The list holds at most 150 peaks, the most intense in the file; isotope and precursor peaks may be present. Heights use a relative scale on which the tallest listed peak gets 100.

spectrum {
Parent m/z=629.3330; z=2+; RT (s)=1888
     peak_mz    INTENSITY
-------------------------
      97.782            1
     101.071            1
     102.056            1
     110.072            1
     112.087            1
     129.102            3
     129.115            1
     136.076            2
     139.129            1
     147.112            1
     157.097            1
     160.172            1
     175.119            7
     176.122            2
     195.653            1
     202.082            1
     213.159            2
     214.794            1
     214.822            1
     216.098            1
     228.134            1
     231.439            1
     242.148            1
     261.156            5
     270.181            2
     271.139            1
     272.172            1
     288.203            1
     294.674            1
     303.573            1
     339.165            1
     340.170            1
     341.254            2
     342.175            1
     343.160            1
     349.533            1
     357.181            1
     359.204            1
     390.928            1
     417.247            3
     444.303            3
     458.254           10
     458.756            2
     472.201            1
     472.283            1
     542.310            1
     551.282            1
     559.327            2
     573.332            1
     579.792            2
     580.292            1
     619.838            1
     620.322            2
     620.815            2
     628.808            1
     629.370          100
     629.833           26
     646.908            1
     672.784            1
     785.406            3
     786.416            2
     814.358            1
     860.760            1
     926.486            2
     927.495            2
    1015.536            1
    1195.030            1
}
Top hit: VGADLQDDIRR (prob. 99%)
Molecular formula: C51H88N18O19
Monoisotopic mass: 1256.6473 Da
Error: +3.3 ppm
Explained intensity: 21%
Backbone bonds with an ion: 7 of 10
Taxon: Bos taurus
Observed mass: 1256.651 Da
Peak identities: 101.071 imm. Q | 112.087 imm. R-NH3 | 129.102 a2 | 129.115 imm. R | 157.097 b2 | 175.119 y1 | 176.122 y1 iso1 | 228.134 b3 | 242.148 int LQ | 343.160 b4 | 444.303 y3 | 458.254 y7 2+ | 458.756 y7 2+ iso1 | 472.201 int DLQD | 542.310 y4-NH3 | 551.282 y9 2+ | 559.327 y4 | 579.792 y10 2+ | 580.292 y10 2+ iso1 | 620.322 precursor-H2O 2+ | 620.815 precursor-NH3 2+ | 814.358 b8

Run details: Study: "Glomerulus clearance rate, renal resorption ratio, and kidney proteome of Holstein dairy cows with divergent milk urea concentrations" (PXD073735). The biological material was derived from Bos taurus. Digestion of the proteins employed trypsin. The peptides were measured on Q Exactive HF.